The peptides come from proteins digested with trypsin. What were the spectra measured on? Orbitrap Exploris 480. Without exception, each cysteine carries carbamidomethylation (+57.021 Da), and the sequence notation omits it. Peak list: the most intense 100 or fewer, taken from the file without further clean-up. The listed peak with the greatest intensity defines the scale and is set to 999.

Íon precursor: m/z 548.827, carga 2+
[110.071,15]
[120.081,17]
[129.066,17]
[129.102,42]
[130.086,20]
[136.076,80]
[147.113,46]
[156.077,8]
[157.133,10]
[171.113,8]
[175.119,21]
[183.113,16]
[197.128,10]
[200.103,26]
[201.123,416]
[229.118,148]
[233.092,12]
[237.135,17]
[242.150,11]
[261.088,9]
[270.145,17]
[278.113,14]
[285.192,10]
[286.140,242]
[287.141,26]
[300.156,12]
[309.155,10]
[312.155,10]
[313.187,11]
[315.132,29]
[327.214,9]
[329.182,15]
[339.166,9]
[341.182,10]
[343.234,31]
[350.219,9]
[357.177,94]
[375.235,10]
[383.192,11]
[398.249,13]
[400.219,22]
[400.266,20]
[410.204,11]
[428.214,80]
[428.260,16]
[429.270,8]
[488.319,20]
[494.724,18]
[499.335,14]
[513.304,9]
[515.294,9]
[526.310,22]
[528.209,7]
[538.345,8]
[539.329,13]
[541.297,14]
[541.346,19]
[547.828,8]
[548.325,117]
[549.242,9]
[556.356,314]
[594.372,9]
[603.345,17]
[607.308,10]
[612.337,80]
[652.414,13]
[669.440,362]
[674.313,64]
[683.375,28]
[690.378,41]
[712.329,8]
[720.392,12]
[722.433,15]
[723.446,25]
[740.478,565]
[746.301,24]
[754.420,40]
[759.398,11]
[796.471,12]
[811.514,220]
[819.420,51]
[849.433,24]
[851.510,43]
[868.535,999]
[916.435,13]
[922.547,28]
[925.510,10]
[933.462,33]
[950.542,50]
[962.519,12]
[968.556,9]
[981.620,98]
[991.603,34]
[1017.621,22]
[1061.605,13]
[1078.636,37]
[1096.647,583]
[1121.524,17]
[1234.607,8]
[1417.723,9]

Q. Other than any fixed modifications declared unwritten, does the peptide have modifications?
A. No modifications to list.

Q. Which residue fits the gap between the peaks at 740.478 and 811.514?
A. With a residue mass of 71.037, alanine (A) matches the gap of 71.036.

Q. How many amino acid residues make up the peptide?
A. 11 residues.

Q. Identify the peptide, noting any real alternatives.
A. DLGAALGRPVK (99%)

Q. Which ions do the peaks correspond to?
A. y1 147.113 | y3 343.234 | y4 499.335 | y5 556.356 | y6 669.440 | y7 740.478 | y8 811.514 | y9 868.535 | y10 981.620 | b2 229.118 | b3 286.140 | b4 357.177 | b5 428.214 | b6 541.297 | b8 754.420 | b10 950.542 | y1-H2O 129.102 | y1-NH3 130.086 | y5-NH3 539.329 | y6-NH3 652.414 | y7-NH3 723.446 | y9-NH3 851.510 | b4-H2O 339.166 | b5-H2O 410.204 | a2 201.123 | a4 329.182 | a5 400.219 | a6 513.304 | a10 922.547 | prec 1096.647 | GA internal 129.066 | LG internal 171.113 | PV internal 197.128 | GAA internal 200.103 | LGA internal 242.150 | LGAA internal 313.187 | LGR internal 327.214 | ALGR internal 398.249 | b3 iso1 287.141
Probable second peptide in the scan: IDAIIAGM(ox)SPTEERK/3 at m/z 549.62, with b3 300.156 | y6 759.398 | y10 1121.524 | y11 1234.607